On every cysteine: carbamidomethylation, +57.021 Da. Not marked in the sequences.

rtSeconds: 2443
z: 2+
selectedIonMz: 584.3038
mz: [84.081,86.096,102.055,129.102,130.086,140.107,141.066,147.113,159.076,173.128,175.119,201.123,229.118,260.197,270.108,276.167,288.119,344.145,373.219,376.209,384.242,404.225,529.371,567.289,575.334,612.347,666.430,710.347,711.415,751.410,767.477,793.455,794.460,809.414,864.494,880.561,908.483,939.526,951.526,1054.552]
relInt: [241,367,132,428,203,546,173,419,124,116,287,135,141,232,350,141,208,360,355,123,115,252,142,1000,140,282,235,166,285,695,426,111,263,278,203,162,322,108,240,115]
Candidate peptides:
1. ESSLK(prop)YQTR: probable
Monoisotopic mass: 1166.5932 Da
Precursor error: -0.1 ppm
Precursor neutral mass: 1166.593 Da
Order not fixed by the main ion series: E1-S2
Interpreted peaks: immonium L/I at 86.096, a1 at 102.055, y1 at 175.119, y2 at 276.167, y5²⁺ at 376.209, y3 at 404.225, y4 at 567.289, y5 at 751.410, y6 at 864.494, y7 at 951.526

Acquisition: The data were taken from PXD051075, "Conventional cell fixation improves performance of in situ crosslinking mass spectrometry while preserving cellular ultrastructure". The study's record names Escherichia coli and Homo sapiens. Experimental condition: strain: A549; material: cells; treatment: no fixation; dose: 1 mM labeling reagent; time: 30 min labeling; medium: Ham's F-12K with 10% FBS. Digestion of the proteins employed trypsin. Precursors were fragmented using HCD; instrument: Orbitrap Eclipse.